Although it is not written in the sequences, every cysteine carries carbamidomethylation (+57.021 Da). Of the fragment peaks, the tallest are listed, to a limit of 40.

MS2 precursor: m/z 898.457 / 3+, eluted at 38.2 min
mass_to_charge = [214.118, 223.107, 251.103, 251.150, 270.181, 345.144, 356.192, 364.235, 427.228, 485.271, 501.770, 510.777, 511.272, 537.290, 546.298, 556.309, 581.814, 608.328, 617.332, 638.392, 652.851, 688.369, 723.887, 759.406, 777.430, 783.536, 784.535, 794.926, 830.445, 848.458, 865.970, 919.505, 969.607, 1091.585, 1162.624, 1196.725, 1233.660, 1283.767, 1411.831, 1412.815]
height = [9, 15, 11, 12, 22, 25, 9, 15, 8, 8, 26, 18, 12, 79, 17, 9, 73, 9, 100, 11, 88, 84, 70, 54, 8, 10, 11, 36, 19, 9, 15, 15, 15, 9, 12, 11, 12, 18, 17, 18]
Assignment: [Carbamyl]-VFFPQSAAAAAAAAAAAAAGSPYSLLDLG
Est. probability: 50%
Neutral mass: 2692.349 Da
Interpreted peaks: no ion series assigned

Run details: The sample is from Homo sapiens. Recorded for this sample: run type: fraction series; strain: Hep3B; material: cells; health: hepatocellular carcinoma; method: Q Exactive, data-dependent LC-MS/MS; fraction: fraction 21. Precursor fragmentation: HCD.